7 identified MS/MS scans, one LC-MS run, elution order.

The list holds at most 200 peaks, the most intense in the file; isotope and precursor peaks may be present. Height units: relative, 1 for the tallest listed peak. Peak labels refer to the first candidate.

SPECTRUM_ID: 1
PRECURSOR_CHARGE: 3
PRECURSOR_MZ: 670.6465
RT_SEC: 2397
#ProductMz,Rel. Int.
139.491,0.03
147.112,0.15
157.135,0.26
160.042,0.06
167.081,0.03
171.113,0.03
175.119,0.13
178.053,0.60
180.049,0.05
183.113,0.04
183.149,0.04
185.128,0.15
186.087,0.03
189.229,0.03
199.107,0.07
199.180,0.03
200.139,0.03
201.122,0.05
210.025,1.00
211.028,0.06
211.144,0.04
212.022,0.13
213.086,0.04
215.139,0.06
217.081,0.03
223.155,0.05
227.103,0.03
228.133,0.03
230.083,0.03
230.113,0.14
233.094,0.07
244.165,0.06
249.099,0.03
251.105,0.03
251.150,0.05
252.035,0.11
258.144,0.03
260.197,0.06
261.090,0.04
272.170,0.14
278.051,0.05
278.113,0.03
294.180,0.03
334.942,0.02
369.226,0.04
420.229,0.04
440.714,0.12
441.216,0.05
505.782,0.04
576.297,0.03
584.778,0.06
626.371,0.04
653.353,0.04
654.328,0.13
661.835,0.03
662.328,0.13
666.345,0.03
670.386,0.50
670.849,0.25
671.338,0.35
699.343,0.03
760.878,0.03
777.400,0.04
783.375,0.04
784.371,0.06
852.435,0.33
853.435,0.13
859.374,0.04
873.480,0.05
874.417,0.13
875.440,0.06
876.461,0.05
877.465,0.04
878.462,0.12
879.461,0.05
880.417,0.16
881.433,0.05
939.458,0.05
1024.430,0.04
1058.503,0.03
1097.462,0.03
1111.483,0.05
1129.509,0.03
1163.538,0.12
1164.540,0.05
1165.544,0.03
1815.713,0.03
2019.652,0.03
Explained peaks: 147.112 y1; 260.197 y2; 420.229 y3; 654.328 y5; 783.375 y6; 880.417 y7; 440.714 y7(2+); 1163.538 y10; 185.128 b2; 1129.509 b11; 1111.483 b11-H2O; 157.135 a2; 441.216 y7(2+)+i; 1164.540 y10+i; 1165.544 y10+2i
Proposed sequence: ALESDSKDPDAPEYAC(cam)IK with an M+1 precursor, very likely, 90%

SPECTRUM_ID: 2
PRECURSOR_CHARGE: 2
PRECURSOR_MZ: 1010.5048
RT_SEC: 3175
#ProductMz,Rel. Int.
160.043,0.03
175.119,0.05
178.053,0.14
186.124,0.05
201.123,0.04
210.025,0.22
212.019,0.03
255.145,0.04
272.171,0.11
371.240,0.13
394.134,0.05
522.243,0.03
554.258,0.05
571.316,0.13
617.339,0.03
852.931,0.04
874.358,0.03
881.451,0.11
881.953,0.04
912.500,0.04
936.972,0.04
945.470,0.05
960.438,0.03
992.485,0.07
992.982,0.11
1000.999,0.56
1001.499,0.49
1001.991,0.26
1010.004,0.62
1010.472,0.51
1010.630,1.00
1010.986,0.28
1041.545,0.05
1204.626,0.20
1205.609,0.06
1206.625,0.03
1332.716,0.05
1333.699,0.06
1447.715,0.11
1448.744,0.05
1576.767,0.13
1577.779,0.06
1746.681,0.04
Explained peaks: 175.119 y1; 272.171 y2; 371.240 y3; 571.316 y5; 912.500 y8; 1041.545 y9; 1204.626 y10; 1332.716 y11; 1447.715 y12; 1576.767 y13; 852.931 y14(2+); 881.451 y15(2+); 945.470 y16(2+); 554.258 b9(2+); 255.145 y2-NH3; 936.972 y16-NH3(2+); 960.438 b8-H2O; 1000.999 prec-H2O(2+); 1010.004 prec(2+); 186.124 GK internal; 881.953 y15(2+)+i; 1001.499 prec-H2O(2+)+i; 1577.779 y13+i
Proposed sequence: EQGKEDKYEEVLAEVPR with an M+1 precursor, near certain, 99%

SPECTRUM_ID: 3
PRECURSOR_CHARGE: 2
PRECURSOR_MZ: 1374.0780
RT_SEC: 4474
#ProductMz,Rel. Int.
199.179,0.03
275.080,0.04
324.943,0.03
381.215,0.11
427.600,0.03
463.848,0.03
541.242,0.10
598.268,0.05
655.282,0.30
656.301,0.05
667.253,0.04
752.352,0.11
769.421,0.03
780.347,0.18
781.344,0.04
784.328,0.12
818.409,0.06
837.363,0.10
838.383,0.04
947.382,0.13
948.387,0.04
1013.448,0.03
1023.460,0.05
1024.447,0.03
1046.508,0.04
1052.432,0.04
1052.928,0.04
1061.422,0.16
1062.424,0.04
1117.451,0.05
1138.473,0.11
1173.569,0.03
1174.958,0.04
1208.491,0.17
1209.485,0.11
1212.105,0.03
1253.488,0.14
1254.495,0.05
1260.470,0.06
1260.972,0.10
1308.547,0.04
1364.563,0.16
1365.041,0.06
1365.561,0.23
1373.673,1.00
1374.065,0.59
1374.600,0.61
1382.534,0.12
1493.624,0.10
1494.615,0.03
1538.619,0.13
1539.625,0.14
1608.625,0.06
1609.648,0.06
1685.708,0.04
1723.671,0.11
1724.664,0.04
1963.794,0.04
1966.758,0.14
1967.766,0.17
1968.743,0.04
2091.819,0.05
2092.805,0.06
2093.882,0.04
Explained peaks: 381.215 y3; 541.242 y4; 598.268 y5; 655.282 y6; 784.328 y7; 947.382 y8; 1061.422 y9; 1208.491 y10; 1493.624 y13; 1608.625 y14; 1723.671 y15; 1966.758 y17; 1052.432 y18(2+); 1260.470 y22(2+); 780.347 b7; 837.363 b8; 1023.460 b9; 1138.473 b10; 1253.488 b11; 1382.534 b12; 1538.619 b14; 1685.708 b15; 2091.819 b18; 1174.958 b21-NH3(2+); 199.179 a2; 752.352 a7; 1364.563 prec-H2O(2+); 1365.041 prec-NH3(2+); 275.080 GGC(cam) internal; 781.344 b7+i; 948.387 y8+i; 1052.928 y18(2+)+i; 1062.424 y9+i; 1209.485 y10+i; 1254.495 b11+i; 1260.972 y22(2+)+i; 1494.615 y13+i; 1539.625 b14+i; 1724.664 y15+i; 1967.766 y17+i; 2092.805 b18+i
Proposed sequence: LIGDDEHGWDDEGVFNYEGGC(cam)YAK with an M+1 precursor, near certain, 99%

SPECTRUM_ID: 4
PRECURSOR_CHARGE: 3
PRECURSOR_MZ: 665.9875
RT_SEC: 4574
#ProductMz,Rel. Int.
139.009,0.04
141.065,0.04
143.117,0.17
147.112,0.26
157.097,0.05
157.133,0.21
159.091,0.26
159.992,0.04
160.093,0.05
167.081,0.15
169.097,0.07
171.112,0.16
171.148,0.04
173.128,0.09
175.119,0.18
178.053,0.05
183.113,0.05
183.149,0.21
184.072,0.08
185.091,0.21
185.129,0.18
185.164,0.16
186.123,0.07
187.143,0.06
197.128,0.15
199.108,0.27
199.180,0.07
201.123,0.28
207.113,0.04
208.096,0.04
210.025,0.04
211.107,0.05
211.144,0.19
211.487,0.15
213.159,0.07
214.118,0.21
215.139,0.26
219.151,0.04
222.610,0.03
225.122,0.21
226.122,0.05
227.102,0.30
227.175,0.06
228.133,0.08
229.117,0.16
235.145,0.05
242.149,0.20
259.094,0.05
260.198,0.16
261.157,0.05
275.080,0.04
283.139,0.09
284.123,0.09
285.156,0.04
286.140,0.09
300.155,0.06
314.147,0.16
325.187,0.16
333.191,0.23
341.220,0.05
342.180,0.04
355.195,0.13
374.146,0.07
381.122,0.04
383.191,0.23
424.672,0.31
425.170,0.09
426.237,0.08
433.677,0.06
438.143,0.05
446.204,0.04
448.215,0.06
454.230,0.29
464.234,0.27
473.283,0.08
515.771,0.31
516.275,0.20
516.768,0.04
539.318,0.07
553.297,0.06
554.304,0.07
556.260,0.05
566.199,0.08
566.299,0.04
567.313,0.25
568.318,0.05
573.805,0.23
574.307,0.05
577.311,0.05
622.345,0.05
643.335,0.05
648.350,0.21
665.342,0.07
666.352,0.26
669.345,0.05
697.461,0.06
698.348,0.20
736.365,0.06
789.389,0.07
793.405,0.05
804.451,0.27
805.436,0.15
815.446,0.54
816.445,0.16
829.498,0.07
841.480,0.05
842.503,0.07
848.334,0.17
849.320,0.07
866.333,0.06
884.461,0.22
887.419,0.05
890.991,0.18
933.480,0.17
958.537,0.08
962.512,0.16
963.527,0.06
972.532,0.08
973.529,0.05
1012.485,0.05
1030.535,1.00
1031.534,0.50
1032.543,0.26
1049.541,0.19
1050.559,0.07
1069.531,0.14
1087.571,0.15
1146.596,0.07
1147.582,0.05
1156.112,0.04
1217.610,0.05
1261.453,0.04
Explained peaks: 147.112 y1; 333.191 y2; 464.234 y3; 577.311 y4; 648.350 y5; 804.451 y7; 933.480 y8; 1030.535 y9; 515.771 y9(2+); 214.118 b2; 374.146 b3; 866.333 b8; 848.334 b8-H2O; 849.320 b8-NH3; 186.123 a2; 228.133 GVA internal; 284.123 PEG internal; 286.140 EGV internal; 381.122 C(cam)YG internal; 383.191 VPEG internal; 438.143 NC(cam)Y internal; 454.230 PEGVA internal; 567.313 PEGVAI internal; 159.091 imm W; 160.093 imm W+i; 516.275 y9(2+)+i; 568.318 PEGVAI internal+i; 1031.534 y9+i; 1032.543 y9+2i
Proposed sequence: VNC(cam)YGANSVPEGVAIMWK with an M+1 precursor, near certain, 99%

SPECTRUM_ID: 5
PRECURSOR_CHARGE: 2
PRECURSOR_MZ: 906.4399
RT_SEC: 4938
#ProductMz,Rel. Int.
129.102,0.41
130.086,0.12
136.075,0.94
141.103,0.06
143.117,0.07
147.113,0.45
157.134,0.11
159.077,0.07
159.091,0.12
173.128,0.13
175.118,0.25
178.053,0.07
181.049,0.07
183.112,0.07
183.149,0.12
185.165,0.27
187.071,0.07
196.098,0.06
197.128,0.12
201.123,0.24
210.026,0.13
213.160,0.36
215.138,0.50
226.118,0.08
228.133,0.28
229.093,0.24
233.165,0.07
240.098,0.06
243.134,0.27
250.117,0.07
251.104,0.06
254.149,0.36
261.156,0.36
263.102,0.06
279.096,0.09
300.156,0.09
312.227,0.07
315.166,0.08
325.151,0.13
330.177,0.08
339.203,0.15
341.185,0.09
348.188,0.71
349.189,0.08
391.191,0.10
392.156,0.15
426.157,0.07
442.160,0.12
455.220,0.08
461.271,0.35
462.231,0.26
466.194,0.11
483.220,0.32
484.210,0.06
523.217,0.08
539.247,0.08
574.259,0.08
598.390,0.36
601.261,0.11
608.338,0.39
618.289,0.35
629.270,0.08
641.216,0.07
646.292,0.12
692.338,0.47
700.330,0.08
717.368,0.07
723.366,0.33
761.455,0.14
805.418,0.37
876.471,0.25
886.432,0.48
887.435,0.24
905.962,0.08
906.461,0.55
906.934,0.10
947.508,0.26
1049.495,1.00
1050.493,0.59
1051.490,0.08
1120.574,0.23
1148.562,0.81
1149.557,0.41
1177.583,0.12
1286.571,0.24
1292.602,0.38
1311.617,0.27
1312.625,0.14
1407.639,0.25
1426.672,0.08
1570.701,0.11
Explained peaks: 147.113 y1; 261.156 y2; 348.188 y3; 461.271 y4; 608.338 y5; 723.366 y6; 886.432 y7; 1049.495 y8; 1148.562 y9; 1311.617 y10; 159.077 b2; 129.102 y1-H2O; 130.086 y1-NH3; 330.177 y3-H2O; 1407.639 y11-H2O; 254.149 b3-H2O; 483.220 b5-NH3; 646.292 b6-NH3; 173.128 SL-CO internal; 183.112 SL-H2O internal; 201.123 SL internal; 228.133 LN internal; 229.093 NN internal; 251.104 YD-CO internal; 263.102 DF internal; 279.096 YD internal; 315.166 SLN internal; 392.156 NNY internal; 442.160 YYD internal; 462.231 FLSN internal; 539.247 YDFL internal; 136.075 imm Y; 349.189 y3+i; 887.435 y7+i; 1050.493 y8+i; 1051.490 y8+2i; 1149.557 y9+i; 1312.625 y10+i
Proposed sequence: ASLNNYVYYDFLSNK with an M+1 precursor, near certain, 98%

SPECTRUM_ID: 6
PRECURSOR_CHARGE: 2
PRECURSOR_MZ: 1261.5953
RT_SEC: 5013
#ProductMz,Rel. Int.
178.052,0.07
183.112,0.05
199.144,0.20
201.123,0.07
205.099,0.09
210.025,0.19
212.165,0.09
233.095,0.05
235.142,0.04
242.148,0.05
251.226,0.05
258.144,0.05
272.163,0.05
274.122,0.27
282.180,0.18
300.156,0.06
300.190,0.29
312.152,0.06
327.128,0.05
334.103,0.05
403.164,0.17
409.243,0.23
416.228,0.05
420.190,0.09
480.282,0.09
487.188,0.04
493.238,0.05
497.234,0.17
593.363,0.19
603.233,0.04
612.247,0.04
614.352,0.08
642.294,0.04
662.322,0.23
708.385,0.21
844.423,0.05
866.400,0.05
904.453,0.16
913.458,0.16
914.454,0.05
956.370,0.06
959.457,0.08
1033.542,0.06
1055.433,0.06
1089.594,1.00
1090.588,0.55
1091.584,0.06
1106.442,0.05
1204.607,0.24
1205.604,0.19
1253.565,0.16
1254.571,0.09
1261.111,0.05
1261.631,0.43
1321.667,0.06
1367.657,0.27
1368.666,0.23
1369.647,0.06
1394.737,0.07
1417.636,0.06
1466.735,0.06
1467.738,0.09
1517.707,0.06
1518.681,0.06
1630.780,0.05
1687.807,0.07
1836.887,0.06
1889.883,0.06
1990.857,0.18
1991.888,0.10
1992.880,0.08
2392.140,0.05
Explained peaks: 409.243 y3; 480.282 y4; 593.363 y5; 708.385 y6; 1089.594 y10; 1204.607 y11; 1367.657 y12; 1466.735 y13; 199.144 b2; 300.190 b3; 1055.433 b10; 282.180 b3-H2O; 183.112 VT-H2O internal; 201.123 VT internal; 205.099 TM-CO internal; 233.095 TM internal; 300.156 DLA internal; 327.128 DPN internal; 334.103 MSD internal; 497.234 PNGID internal; 1090.588 y10+i; 1091.584 y10+2i; 1205.604 y11+i; 1368.666 y12+i; 1467.738 y13+i
Proposed sequence: VVTMSDSN(deam)GYVYDPNGIDLAYVK with an M+1 precursor, very likely, 90%

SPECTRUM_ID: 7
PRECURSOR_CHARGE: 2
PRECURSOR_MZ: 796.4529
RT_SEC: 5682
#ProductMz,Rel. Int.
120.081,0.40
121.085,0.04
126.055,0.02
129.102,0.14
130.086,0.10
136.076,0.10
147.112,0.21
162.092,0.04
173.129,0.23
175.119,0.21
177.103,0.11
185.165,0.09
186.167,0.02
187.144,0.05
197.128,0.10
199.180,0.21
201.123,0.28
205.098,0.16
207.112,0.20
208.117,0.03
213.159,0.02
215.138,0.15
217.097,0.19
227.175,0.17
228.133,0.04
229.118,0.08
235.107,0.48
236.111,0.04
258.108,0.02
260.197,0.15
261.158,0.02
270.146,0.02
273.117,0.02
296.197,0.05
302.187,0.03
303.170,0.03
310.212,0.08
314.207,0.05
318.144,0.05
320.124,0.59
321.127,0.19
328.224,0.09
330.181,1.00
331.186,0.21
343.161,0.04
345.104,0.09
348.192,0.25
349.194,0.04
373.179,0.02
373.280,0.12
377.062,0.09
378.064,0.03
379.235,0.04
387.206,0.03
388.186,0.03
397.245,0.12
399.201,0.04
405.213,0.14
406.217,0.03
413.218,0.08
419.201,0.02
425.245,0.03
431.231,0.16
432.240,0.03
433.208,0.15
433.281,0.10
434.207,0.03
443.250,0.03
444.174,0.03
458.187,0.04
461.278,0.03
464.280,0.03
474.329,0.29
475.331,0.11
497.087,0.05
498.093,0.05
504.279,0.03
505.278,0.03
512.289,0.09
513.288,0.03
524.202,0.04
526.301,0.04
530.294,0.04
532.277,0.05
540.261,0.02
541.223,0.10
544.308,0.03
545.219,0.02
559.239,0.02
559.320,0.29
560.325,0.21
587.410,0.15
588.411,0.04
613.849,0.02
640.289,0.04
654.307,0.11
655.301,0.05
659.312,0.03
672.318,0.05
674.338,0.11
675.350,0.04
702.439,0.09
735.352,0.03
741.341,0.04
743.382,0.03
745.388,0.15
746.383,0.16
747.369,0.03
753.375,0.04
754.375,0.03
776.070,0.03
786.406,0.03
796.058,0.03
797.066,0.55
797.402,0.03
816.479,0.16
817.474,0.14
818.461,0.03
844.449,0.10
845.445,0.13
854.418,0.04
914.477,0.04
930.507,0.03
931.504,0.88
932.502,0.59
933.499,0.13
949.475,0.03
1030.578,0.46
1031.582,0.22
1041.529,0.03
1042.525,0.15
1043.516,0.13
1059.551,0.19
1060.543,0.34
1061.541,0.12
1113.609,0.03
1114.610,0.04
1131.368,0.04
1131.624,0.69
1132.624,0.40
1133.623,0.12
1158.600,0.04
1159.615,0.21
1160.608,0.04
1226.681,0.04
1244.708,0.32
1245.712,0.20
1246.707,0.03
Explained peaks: 147.112 y1; 260.197 y2; 373.280 y3; 474.329 y4; 587.410 y5; 702.439 y6; 816.479 y7; 931.504 y8; 1030.578 y9; 1131.624 y10; 1244.708 y11; 235.107 b2; 348.192 b3; 461.278 b4; 129.102 y1-H2O; 130.086 y1-NH3; 914.477 y8-NH3; 1113.609 y10-H2O; 1114.610 y10-NH3; 613.849 y11-H2O(2+); 217.097 b2-H2O; 330.181 b3-H2O; 544.308 b5-H2O; 207.112 a2; 433.281 a4; 173.129 SI-CO internal; 187.144 LT-CO internal; 197.128 LT-H2O internal; 199.180 IL-CO internal; 201.123 SI internal; 215.138 LT internal; 227.175 IL internal; 229.118 DI internal; 296.197 SIL-H2O internal; 310.212 ILT-H2O internal; 314.207 SIL internal; 328.224 ILT internal; 343.161 NDI internal; 345.104 N(deam)ND internal; 443.250 DITL internal; 444.174 VN(deam)ND internal; 458.187 N(deam)NDI internal; 120.081 imm F; 121.085 imm F+i; 208.117 a2+i; 236.111 b2+i; 331.186 b3-H2O+i; 349.194 b3+i; 475.331 y4+i; 588.411 y5+i; 932.502 y8+i; 933.499 y8+2i; 1031.582 y9+i; 1132.624 y10+i; 1133.623 y10+2i; 1245.712 y11+i; 1246.707 y11+2i
Proposed sequence: FSILTVN(deam)NDITLLK, very likely, 95%

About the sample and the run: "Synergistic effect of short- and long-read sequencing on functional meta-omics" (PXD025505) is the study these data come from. Enzymatic digestion was performed using trypsin. The data come from Q Exactive HF.